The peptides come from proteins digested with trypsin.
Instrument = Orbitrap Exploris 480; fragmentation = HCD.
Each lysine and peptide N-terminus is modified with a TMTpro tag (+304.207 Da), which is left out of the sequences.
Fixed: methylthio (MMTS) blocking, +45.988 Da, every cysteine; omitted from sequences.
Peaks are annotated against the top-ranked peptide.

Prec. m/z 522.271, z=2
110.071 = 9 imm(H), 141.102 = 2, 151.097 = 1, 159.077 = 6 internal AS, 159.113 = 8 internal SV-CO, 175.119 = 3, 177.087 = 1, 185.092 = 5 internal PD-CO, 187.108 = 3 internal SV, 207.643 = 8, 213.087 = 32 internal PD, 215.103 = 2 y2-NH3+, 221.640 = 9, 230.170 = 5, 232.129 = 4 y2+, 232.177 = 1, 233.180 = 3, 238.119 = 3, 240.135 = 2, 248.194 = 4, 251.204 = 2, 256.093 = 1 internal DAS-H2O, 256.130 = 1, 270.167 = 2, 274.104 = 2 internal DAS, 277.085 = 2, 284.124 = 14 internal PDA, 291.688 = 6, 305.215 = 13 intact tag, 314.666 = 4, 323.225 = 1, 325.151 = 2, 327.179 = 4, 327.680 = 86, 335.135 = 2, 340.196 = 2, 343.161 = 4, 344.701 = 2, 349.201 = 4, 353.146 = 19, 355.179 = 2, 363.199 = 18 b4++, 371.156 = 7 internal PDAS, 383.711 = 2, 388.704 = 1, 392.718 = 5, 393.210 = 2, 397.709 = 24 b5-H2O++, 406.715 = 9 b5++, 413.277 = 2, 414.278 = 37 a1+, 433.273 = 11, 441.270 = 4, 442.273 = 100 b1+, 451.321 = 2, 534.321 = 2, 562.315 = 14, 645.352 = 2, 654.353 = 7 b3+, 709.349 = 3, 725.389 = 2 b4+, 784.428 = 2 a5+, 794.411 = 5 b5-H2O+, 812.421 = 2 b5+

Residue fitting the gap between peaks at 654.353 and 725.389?
With a residue mass of 71.037, alanine (A) matches the gap of 71.036.

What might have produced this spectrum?
HPDASVN
Confidence: probable, 85%
Other candidates: -

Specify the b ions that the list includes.
b1, b3, b4 and b5.

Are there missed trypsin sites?
Zero missed sites.

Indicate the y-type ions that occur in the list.
y2.

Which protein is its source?
High mobility group protein B1 (HMGB1, P09429), residues 31 to 37.